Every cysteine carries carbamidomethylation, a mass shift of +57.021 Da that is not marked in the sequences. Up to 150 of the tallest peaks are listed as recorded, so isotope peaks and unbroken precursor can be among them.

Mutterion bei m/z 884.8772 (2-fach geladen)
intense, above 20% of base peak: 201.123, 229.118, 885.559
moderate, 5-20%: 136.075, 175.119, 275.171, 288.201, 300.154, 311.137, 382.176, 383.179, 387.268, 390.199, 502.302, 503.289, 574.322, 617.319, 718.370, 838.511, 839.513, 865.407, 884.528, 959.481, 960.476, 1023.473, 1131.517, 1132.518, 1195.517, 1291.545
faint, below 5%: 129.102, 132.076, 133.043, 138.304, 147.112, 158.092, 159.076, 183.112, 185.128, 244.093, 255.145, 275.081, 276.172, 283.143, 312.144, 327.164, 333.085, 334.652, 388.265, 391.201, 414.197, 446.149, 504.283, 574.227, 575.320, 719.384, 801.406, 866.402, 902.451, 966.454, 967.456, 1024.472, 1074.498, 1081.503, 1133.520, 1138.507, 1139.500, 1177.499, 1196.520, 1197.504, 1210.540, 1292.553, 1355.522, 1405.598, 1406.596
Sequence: DLANCGDGTM(ox)TDDVIR
Confidence: 0.99
Alternatives: nothing close
PTMs: oxidation on M10 | Formula: C68H113N21O30S2 | Theoretical neutral mass: 1767.7404 Da | Precursor error: -0.3 ppm | Measured neutral mass: 1767.740 Da
Fragment ions: 175.12: y1, 288.20: y2, 387.27: y3, 502.30: y4, 617.32: y5, 718.37: y6, 865.41: y7, 966.45: y8, 1023.47: y9, 1138.51: y10, 1195.52: y11, 229.12: b2, 300.15: b3, 414.20: b4, 574.23: b5, 158.09: y1-NH3, 801.41: y7-CH4SO, 902.45: y8-CH4SO, 959.48: y9-CH4SO, 1074.50: y10-CH4SO, 1131.52: y11-CH4SO, 1177.50: y11-H2O, 1291.55: y12-CH4SO, 1405.60: y13-CH4SO, 201.12: a2, 159.08: GT internal, 185.13: LA internal, 275.08: NC internal, 333.09: CGD internal, 133.04: immonium C(cam), 388.27: y3 isotope, 719.38: y6 isotope, 866.40: y7 isotope, 960.48: y9-CH4SO isotope, 967.46: y8 isotope, 1024.47: y9 isotope, 1132.52: y11-CH4SO isotope, 1133.52: y11-CH4SO 2nd isotope, 1139.50: y10 isotope, 1196.52: y11 isotope, 1197.50: y11 2nd isotope, 1292.55: y12-CH4SO isotope, 1406.60: y13-CH4SO isotope

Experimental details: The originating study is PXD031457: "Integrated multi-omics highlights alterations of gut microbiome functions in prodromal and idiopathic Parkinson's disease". Recorded for this sample: organism: human gut metagenome; material: feces. The protease used was trypsin. Mass spectrometer used: Q Exactive HF.